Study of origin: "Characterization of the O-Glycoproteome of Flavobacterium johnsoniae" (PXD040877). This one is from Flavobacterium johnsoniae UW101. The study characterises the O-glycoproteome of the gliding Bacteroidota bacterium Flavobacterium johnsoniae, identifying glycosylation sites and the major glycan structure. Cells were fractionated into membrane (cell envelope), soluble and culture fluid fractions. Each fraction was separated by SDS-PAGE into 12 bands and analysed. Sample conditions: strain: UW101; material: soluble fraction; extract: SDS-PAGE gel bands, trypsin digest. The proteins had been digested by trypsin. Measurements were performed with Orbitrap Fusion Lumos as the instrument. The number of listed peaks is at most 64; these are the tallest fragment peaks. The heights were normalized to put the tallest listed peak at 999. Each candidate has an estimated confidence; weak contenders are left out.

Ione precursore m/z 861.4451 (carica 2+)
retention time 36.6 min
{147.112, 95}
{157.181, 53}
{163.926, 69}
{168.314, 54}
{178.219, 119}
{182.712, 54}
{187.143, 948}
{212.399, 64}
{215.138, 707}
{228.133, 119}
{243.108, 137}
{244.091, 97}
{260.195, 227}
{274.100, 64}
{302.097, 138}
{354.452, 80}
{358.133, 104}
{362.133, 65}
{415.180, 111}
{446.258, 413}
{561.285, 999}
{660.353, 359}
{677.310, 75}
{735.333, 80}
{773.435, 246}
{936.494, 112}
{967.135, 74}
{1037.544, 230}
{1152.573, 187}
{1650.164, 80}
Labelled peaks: 147.11: y1, 187.14: a2, 215.14: b2, 228.13: internal IN, 243.11: internal NQ, 244.09: internal QD, 260.20: y2, 302.10: internal N[+0.9840]GE, 358.13: internal NQD, 415.18: internal N[+0.9840]GEL, 446.26: y4, 561.29: y5, 660.35: y6, 773.44: y7, 936.49: y8, 1037.54: y9, 1152.57: y10
Suggested sequence: TLINQDTYLVN[+0.9840]GELK (99%)
Mods: deamidation on N11; Chemical formula: C76H124N18O27; Calculated mass: 1720.8883 Da; Error: -7.4 ppm; Bond coverage: 10 of 14; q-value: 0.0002; Protein's organism: Flavobacterium johnsoniae; Measured neutral mass: 1720.876 Da; Order taken from the database: T1-L2, I3-Q5, G12-E13